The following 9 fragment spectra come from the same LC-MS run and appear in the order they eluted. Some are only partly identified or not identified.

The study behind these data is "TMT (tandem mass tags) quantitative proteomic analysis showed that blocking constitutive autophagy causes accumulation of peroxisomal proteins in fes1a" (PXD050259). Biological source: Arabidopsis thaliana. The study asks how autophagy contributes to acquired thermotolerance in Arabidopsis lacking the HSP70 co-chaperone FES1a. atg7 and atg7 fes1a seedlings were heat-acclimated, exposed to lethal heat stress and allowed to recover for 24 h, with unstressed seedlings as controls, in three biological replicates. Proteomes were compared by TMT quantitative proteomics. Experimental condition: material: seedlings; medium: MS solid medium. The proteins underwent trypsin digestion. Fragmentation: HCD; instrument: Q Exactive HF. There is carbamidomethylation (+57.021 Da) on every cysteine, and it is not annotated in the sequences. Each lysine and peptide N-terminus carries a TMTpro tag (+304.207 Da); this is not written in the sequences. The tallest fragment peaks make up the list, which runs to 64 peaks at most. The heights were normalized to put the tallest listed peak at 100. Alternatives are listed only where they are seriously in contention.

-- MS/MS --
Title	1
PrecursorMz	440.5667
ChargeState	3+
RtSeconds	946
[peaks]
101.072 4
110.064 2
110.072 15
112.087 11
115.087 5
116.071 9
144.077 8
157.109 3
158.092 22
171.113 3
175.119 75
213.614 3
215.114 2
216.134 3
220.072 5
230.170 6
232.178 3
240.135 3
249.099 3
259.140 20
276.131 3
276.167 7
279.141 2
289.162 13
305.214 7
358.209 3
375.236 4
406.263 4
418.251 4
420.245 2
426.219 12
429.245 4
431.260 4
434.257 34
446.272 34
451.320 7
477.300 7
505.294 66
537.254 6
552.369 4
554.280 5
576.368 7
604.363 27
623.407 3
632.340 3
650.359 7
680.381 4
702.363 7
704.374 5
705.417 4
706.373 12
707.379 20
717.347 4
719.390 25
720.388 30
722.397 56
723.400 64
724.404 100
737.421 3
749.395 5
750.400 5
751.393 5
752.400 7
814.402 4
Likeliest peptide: EAPYQHGGR with an M+1 precursor
Confidence in the match: confident, 99%
Runners-up: n/a
Peaks accounted for: 175.119 [y1]; 505.294 [b2]; 434.257 [b1]; 158.092 [y1-NH3]; 110.072 [immonium H]; 289.162 [y3]; 426.219 [y4]; 112.087 [immonium R-NH3]; 305.214 [tag ion]; 477.300 [a2]; 537.254 [y5-NH3]; 554.280 [y5]; 717.347 [y6]; 101.072 [immonium Q]; 406.263 [a1]; 814.402 [y7]; 213.614 [y4++]; 157.109 [y1-H2O]; 215.114 [y2-NH3]

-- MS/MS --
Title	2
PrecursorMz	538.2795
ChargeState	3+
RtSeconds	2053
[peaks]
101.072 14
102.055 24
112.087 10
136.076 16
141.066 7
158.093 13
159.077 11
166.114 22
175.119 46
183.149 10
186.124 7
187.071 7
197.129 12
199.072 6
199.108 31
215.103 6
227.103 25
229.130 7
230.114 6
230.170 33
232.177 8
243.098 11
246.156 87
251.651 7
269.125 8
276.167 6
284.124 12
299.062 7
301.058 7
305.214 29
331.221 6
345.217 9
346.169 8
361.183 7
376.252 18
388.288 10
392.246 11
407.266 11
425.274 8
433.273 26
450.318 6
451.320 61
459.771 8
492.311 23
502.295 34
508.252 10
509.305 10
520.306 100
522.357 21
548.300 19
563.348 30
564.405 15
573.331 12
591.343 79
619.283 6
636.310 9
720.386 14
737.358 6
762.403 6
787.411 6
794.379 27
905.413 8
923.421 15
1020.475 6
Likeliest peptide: AGSAPEGTQFDAR with an M+2 precursor
Confidence in the match: confident, 99%
Runners-up: n/a
Peaks accounted for: 520.306 [b3]; 246.156 [y2]; 591.343 [b4]; 175.119 [y1]; 502.295 [b3-H2O]; 199.108 [int(PE-CO)]; 563.348 [a4]; 305.214 [tag ion]; 794.379 [y7]; 433.273 [b2]; 227.103 [int(PE)]; 102.055 [immonium E]; 492.311 [a3]; 376.252 [b1]; 923.421 [y8]; 101.072 [immonium Q]; 158.093 [y1-NH3]; 573.331 [b4-H2O]; 284.124 [int(PEG)]; 159.077 [int(SA)]; 112.087 [immonium R-NH3]; 508.252 [y4]; 636.310 [y5]; 905.413 [y8-H2O]; 229.130 [y2-NH3]; 361.183 [y3]; 141.066 [int(SA-H2O)]; 187.071 [int(EG)]; 230.114 [int(TQ)]; 737.358 [y6]; 1020.475 [y9]; 619.283 [y5-NH3]

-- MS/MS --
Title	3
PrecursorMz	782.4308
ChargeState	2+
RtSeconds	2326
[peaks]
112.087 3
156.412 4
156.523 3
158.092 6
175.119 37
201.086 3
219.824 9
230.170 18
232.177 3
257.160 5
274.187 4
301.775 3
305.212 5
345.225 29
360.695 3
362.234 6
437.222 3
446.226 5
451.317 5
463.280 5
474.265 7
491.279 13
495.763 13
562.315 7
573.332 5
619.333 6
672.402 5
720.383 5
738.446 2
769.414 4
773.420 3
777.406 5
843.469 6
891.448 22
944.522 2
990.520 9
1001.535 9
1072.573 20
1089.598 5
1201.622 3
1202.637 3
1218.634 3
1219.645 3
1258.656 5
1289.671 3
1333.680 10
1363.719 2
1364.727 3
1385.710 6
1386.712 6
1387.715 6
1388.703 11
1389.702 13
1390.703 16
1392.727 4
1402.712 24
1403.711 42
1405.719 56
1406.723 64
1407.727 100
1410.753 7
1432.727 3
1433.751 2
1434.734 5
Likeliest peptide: GEAGTGNVVEAVR with an M+1 precursor
Confidence in the match: confident, 99%
Runners-up: n/a
Peaks accounted for: 175.119 [y1]; 345.225 [y3]; 891.448 [b7]; 1072.573 [y11]; 491.279 [b2]; 990.520 [b8]; 1001.535 [y10]; 562.315 [b3]; 474.265 [y4]; 362.234 [b1]; 158.092 [y1-NH3]; 843.469 [y8]; 619.333 [b4]; 257.160 [y2-NH3]; 1089.598 [b9]; 777.406 [b6]; 573.332 [y5]; 720.383 [b5]; 463.280 [a2]; 672.402 [y6]; 305.212 [tag ion]; 769.414 [y7-NH3]; 274.187 [y2]; 1289.671 [b11]; 773.420 [precursor-NH3++]; 1219.645 [b10 isotope]; 1218.634 [b10]; 112.087 [immonium R-NH3]; 1201.622 [y12]; 944.522 [y9]

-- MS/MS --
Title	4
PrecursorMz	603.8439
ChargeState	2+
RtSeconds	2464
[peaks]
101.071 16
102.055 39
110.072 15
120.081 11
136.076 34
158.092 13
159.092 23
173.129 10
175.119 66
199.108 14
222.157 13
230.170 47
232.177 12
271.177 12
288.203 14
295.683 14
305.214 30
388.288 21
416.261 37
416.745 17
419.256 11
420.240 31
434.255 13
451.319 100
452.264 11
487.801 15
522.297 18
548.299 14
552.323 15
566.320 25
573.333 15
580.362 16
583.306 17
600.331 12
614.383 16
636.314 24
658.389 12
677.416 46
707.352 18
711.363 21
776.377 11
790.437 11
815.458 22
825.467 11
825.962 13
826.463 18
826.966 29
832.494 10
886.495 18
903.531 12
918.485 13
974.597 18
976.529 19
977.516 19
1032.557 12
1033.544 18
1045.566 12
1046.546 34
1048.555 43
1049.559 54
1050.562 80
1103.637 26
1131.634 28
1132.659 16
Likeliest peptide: NEIEGAIR with an M+1 precursor
Confidence in the match: leaning, 80%
Runners-up: n/a
Peaks accounted for: 175.119 [y1]; 102.055 [immonium E]; 416.261 [y4]; 305.214 [tag ion]; 288.203 [y2]; 548.299 [b2]; 158.092 [y1-NH3]; 918.485 [b6]; 271.177 [y2-NH3]; 658.389 [y6]; 419.256 [b1]

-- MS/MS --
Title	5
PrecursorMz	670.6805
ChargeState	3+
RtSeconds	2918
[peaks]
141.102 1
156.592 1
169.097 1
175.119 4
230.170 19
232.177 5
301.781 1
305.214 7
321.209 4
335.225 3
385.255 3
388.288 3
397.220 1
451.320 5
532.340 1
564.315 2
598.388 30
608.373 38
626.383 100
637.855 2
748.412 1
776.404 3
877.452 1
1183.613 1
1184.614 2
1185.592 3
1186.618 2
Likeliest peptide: LNTDESPATPGQYGVR with an M+1 precursor
Confidence in the match: fairly confident, 90%
Runners-up: n/a
Peaks accounted for: 305.214 [tag ion]; 175.119 [y1]; 776.404 [y7]; 748.412 [b4]; 877.452 [b5]; 532.340 [b2]

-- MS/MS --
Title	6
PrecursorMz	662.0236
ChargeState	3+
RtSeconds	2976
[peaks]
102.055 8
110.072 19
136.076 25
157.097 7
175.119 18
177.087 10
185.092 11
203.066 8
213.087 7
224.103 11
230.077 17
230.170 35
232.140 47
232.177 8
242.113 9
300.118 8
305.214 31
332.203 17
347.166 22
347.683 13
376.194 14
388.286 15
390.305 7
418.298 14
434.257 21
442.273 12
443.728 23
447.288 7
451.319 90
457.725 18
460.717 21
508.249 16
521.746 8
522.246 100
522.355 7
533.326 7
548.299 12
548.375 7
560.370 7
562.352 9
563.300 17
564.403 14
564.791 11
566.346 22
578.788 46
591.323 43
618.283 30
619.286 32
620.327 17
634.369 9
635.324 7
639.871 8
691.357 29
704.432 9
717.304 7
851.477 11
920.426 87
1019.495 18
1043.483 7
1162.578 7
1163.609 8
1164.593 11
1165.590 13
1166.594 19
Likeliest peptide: EEGANDVLSTPDK with an M+1 precursor
Confidence in the match: confident, 99%
Runners-up: n/a
Peaks accounted for: 451.319 [y1]; 920.426 [b6]; 305.214 [tag ion]; 691.357 [b4]; 566.346 [y2]; 434.257 [b1]; 1019.495 [b7]; 332.203 [y3++]; 563.300 [b2]; 851.477 [y5]; 102.055 [immonium E]

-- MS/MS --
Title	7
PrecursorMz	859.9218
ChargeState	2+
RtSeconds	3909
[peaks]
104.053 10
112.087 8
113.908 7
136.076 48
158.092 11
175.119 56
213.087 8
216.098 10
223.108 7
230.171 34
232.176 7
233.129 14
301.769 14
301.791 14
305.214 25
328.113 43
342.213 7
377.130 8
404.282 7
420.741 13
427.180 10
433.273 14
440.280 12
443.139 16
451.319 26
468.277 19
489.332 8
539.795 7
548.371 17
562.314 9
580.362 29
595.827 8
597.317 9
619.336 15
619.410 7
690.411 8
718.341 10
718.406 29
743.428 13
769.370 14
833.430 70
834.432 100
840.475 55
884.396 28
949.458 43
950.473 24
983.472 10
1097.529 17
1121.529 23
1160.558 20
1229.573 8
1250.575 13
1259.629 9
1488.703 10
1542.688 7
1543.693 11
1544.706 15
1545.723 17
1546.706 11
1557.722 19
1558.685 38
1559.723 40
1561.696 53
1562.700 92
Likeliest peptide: YEGDDVNMMLAR with an M+1 precursor
Confidence in the match: fairly confident, 90%
Runners-up: n/a
Peaks accounted for: 834.432 [y7]; 175.119 [y1]; 136.076 [immonium Y]; 949.458 [y8]; 884.396 [b5]; 305.214 [tag ion]; 468.277 [b1]; 1544.706 [b11 isotope]; 769.370 [b4]; 440.280 [a1]; 1543.693 [b11]; 158.092 [y1-NH3]; 104.053 [immonium M]; 718.341 [y6-NH3]; 983.472 [b6]; 597.317 [b2]; 377.130 [int(NMM)]; 112.087 [immonium R-NH3]; 342.213 [y3-NH3]

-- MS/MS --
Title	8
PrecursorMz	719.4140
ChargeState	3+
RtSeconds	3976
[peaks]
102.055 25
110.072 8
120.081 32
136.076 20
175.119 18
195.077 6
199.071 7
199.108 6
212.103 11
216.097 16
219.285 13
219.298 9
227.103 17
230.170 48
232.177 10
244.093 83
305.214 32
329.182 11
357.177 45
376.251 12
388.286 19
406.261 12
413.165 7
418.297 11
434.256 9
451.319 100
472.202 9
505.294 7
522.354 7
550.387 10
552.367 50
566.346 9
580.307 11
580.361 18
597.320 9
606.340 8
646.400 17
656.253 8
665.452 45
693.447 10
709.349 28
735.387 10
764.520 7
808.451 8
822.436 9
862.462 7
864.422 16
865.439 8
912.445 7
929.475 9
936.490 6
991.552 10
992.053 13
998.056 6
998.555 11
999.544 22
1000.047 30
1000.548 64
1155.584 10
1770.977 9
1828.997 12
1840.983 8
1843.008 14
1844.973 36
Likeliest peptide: AETEEIRSELLEK with an M+1 precursor
Confidence in the match: confident, 99%
Runners-up: n/a
Peaks accounted for: 451.319 [y1]; 305.214 [tag ion]; 102.055 [immonium E]; 580.361 [y2]; 646.400 [y8++]; 864.422 [b5]; 376.251 [b1]; 693.447 [y3]; 735.387 [b4]; 606.340 [b3]; 505.294 [b2]

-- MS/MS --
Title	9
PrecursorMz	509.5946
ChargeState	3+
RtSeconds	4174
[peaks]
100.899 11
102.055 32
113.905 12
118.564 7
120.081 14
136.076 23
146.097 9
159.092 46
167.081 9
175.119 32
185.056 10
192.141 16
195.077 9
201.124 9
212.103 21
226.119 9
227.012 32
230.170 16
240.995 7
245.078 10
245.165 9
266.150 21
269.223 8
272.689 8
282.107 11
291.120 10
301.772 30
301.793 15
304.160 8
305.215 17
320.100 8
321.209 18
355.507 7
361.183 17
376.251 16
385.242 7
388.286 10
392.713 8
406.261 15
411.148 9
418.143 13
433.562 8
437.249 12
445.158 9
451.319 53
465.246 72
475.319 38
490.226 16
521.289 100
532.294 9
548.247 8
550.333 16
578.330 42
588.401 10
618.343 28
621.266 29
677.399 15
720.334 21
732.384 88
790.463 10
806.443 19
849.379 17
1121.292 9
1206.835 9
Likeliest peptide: CIVEVMEGER with an M+1 precursor
Confidence in the match: confident, 99%
Runners-up: n/a
Peaks accounted for: 465.246 [b1]; 578.330 [b2]; 102.055 [immonium E]; 175.119 [y1]; 621.266 [y5]; 720.334 [y6]; 806.443 [b4]; 305.215 [tag ion]; 361.183 [y3]; 849.379 [y7]; 490.226 [y4]; 550.333 [a2]; 677.399 [b3]; 437.249 [a1]; 304.160 [y2]